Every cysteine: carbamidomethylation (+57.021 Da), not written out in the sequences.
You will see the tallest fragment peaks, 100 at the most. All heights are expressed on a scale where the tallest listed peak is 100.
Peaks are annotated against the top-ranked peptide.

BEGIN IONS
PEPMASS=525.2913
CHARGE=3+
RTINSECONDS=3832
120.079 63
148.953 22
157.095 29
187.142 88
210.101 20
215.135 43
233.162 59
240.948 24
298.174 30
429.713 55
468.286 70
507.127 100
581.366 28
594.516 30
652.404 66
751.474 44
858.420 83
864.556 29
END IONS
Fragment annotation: 187.14 (y3++), 858.42 (b7)
Best match: LWTQQNSTLELIK, 0.60

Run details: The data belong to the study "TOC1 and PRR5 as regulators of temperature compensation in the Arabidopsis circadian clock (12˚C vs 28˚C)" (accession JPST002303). Source organism: Arabidopsis thaliana. Protein digestion was performed with trypsin. MS/MS on Orbitrap Exploris 480, fragmentation by HCD.